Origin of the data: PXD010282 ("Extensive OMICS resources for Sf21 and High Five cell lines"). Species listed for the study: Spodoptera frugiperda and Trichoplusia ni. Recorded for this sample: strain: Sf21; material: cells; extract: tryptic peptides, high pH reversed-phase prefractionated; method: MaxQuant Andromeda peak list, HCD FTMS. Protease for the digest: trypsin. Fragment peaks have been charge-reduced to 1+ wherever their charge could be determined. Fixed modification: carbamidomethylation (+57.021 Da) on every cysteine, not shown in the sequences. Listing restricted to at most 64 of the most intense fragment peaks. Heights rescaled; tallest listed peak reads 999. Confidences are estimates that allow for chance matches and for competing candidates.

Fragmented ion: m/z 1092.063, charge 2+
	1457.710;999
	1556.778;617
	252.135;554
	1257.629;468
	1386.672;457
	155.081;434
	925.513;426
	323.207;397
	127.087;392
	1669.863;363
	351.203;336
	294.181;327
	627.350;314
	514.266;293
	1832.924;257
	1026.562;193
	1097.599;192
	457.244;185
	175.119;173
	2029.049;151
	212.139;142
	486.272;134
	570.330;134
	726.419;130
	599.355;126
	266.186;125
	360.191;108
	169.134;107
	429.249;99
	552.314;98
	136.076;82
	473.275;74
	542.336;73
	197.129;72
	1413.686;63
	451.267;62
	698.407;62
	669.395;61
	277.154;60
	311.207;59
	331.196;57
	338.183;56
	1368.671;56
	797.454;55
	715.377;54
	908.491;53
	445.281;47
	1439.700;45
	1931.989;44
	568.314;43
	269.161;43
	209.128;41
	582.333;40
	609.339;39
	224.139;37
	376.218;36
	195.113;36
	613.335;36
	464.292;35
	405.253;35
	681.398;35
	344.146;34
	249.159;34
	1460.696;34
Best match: GPPVYLVAECATPLYTLYR
Certainty: 99%
Next best: none found
PTMs: only the fixed ones | Calculated mass: 2182.1133 Da | Bond coverage: 16 of 18 | Observed mass: 2182.111 Da | Order taken from the database: G1-P2, P13-L14
Annotated peaks: 175.119 (y1 +R), 338.183 (y2 +Y), 451.267 (y3 +L), 552.314 (y4 +T), 715.377 (y5 +Y), 925.513 (y7 +PL), 1026.562 (y8 +T), 1097.599 (y9 +A), 1257.629 (y10 +C), 1386.672 (y11 +E), 1457.710 (y12 +A), 1556.778 (y13 +V), 1669.863 (y14 +L), 1832.924 (y15 +Y), 1931.989 (y16 +V), 2029.049 (y17 +P), 155.081 (b2 +GP), 252.135 (b3 +P), 351.203 (b4 +V), 514.266 (b5 +Y), 627.350 (b6 +L), 726.419 (b7 +V), 797.454 (b8 +A), 1368.671 (y11-H2O), 1439.700 (y12-H2O), 609.339 (b6-H2O), 908.491 (b9-H2O), 127.087 (a2), 224.139 (a3), 323.207 (a4), 486.272 (a5), 599.355 (a6), 169.134 (internal PV-CO), 195.113 (internal PP), 197.129 (internal PV), 249.159 (internal YL-CO), 277.154 (internal YL), 294.181 (internal PPV), 360.191 (internal PVY), 457.244 (internal PPVY), 473.275 (internal PVYL), 570.330 (internal PPVYL), 669.395 (internal PPVYLV), 136.076 (imm(Y))